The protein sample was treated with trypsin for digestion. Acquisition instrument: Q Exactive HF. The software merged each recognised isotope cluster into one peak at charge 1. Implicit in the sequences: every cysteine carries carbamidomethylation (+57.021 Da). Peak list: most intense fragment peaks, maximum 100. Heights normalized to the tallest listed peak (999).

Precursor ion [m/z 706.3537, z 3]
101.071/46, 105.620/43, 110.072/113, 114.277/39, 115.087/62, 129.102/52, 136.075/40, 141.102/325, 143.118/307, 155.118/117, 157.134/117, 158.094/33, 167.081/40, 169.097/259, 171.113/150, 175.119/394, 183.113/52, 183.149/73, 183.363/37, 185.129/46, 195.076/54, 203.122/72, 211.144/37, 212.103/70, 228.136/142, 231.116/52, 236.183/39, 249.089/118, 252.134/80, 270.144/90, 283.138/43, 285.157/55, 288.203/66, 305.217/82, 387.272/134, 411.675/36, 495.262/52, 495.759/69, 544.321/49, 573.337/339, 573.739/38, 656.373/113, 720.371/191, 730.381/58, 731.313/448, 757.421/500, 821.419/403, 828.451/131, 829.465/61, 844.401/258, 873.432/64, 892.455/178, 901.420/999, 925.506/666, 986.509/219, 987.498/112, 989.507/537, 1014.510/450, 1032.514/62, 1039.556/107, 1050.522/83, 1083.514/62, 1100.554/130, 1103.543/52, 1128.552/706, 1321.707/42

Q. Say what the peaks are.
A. int PA-28 at 141.10 | int LG-28 at 143.12 | a_2 at 157.13 | y_1-17 at 158.09 | int PA at 169.10 | int LG at 171.11 | y_1 at 175.12 | b_2 at 185.13 | int NP at 212.10 | int LN at 228.14 | int TM(+15.99) at 249.09 | int PAT-18 at 252.13 | int PAT at 270.14 | int GLN at 285.16 | y_2 at 288.20 | y_3 at 387.27 | y_9(2+) at 495.26 | y_5 at 573.34 | y_6-64 at 656.37 | y_6 at 720.37 | b_6 at 731.31 | y_7-64 at 757.42 | y_7 at 821.42 | b_7 at 844.40 | y_8 at 892.46 | b_8 at 901.42 | y_9-64 at 925.51 | a_9 at 986.51 | y_9 at 989.51 | b_9 at 1014.51 | y_10-64 at 1039.56 | a_10 at 1100.55 | y_10 at 1103.54 | b_10 at 1128.55

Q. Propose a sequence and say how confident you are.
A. AIRDCDLGLNPATM(+15.99)GEVIR, very high, 99%

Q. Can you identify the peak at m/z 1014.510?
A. Identity of m/z 1014.510: b_9 - the first 9 residues (AIRDCDLGL), charge 1+.